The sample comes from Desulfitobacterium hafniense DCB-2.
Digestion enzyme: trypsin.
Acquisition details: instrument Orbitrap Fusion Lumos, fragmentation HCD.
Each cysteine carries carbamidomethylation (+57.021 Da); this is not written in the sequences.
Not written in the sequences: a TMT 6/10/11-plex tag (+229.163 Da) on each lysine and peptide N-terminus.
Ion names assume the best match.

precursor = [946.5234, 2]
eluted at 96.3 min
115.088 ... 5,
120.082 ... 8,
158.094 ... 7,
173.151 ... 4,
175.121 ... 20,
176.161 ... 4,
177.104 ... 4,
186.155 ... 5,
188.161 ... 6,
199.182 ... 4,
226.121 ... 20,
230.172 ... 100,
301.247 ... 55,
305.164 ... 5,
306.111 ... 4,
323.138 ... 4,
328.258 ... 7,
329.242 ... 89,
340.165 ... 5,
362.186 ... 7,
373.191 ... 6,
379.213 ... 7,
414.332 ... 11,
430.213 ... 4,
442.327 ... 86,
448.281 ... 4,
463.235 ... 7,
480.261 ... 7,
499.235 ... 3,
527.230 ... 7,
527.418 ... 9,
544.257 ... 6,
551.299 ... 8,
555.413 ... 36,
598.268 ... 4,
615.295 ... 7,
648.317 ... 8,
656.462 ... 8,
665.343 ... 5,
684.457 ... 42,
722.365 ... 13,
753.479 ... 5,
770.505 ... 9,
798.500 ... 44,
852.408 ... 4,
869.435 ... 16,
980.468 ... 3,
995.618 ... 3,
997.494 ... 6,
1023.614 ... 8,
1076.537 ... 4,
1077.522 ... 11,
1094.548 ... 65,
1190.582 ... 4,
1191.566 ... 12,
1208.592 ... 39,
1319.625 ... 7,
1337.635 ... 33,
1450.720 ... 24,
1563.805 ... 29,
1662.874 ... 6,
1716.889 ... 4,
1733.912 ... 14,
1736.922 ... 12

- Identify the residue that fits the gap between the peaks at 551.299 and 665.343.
  The interval measures 114.044 and matches asparagine (N), residue mass 114.043.

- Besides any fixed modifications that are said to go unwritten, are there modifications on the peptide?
  Negative.

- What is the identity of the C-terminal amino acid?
  Arginine, i.e. R.

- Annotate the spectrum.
  120.082 is imm. F | 158.094 is y1-17 | 175.121 is y1 | 226.121 is int(PQ) | 230.172 is whole tag | 301.247 is a1 | 305.164 is y2-17 | 329.242 is b1 | 340.165 is int(NPQ) | 362.186 is y3-17 | 373.191 is int(PQF) | 379.213 is y3 | 414.332 is a2 | 430.213 is int(PQFG) | 442.327 is b2 | 463.235 is y4-17 | 480.261 is y4 | 527.418 is a3 | 544.257 is int(PQFGN) | 551.299 is y5 | 555.413 is b3 | 615.295 is int(PQFGNA) | 648.317 is y6-17 | 656.462 is a4 | 665.343 is y6 | 684.457 is b4 | 722.365 is y7 | 770.505 is a5 | 798.500 is b5 | 852.408 is y8-17 | 869.435 is y8 | 980.468 is y9-17 | 995.618 is a7 | 997.494 is y9 | 1023.614 is b7 | 1076.537 is y10-18 | 1077.522 is y10-17 | 1094.548 is y10 | 1190.582 is y11-18 | 1191.566 is y11-17 | 1208.592 is y11 | 1319.625 is y12-18 | 1337.635 is y12 | 1450.720 is y13 | 1563.805 is y14

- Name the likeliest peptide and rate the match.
  #1 VLIENPQFGNATGFR (0.99)